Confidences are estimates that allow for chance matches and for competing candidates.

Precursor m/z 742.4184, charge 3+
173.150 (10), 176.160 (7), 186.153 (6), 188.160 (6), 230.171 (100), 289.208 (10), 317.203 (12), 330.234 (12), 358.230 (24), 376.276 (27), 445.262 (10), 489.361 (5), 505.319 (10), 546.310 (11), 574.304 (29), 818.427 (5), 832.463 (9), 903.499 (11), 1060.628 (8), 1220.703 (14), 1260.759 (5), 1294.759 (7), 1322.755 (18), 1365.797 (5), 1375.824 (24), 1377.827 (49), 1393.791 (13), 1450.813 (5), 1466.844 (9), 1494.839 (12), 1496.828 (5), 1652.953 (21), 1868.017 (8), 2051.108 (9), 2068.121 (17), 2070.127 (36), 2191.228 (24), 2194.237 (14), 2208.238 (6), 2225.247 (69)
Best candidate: (+229.16)-QSEPFFK(+229.16)ATPEEK(+229.16)
Confidence: almost certain, 99%
Close rivals: none
Explained intensity: 58%; Protein match: Glucose-6-phosphate 1-dehydrogenase (G6PD, P11413); Protein's organism: Homo sapiens; Measured neutral mass: 2224.233 Da; Order not fixed by the main ion series: P4-F5, P10-E11
Matched peaks:
376.28  y1+
505.32  y2+
832.46  y5+
903.50  y6+
1260.76  y7+
1868.02  y12+
358.23  b1+
445.26  b2+
574.30  b3+
818.43  b5+
1322.76  b7+
1393.79  b8+
1494.84  b9+
330.23  a1+
546.31  a3+
1294.76  a7+
1365.80  a8+
1466.84  a9+
2225.25  precursor+
230.17  whole tag

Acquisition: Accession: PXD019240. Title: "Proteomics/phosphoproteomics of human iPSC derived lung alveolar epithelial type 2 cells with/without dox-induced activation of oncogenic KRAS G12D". Biological source: Homo sapiens. The sample: strain: iPSC line with NKX2-1 GFP and SFTPC tdTomato reporters; material: iPSC-derived alveolar epithelial type 2 cells; genotype: doxycycline-inducible KRAS G12D in AAVS1; extract: whole proteome; tmt mix: doxycycline vs vehicle. enzyme=trypsin. The instrument was Q Exactive HF-X. Charge deconvolution was applied to those fragments whose charge was readable.